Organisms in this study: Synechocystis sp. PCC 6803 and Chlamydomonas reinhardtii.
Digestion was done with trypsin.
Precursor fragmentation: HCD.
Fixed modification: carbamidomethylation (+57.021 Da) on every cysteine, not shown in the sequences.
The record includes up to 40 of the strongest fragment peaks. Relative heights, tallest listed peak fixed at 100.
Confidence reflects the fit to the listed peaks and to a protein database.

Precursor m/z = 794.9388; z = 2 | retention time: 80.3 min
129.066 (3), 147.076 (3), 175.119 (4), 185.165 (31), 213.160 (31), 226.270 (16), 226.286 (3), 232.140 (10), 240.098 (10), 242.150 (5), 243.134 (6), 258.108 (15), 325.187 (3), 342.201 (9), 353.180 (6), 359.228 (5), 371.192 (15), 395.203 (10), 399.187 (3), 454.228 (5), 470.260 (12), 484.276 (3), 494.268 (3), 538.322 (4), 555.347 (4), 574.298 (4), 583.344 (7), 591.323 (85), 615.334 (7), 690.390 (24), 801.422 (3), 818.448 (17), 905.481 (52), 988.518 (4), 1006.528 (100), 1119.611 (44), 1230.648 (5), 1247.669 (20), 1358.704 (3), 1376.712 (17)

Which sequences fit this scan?
VLEQLTSQVPVYGR
Probability correct: 99%
Runners-up: -

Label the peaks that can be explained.
175.12: y1 | 185.17: a2 | 213.16: b2 | 232.14: y2 | 240.10: int(EQ-H2O) | 242.15: int(QL) | 243.13: int(LE) | 258.11: int(EQ) | 325.19: int(QVP) | 342.20: b3 | 353.18: int(LEQ-H2O) | 371.19: int(LEQ) | 395.20: y3 | 470.26: b4 | 484.28: int(LEQL) | 494.27: y4 | 555.35: a5 | 574.30: y5-NH3 | 583.34: b5 | 591.32: y5 | 615.33: y11-H2O++ | 690.39: y6 | 801.42: y7-NH3 | 818.45: y7 | 905.48: y8 | 988.52: y9-H2O | 1006.53: y9 | 1119.61: y10 | 1230.65: y11-NH3 | 1247.67: y11 | 1358.70: y12-H2O | 1376.71: y12

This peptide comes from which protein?
Large ribosomal subunit protein uL5 (RPL11, P50881, Chlamydomonas reinhardtii), residues 28 to 41; number of other genes with the same peptide: 1.

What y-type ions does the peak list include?
y1, y2, y3, y4, y5, y6, y7, y8, y9, y10, y11 and y12.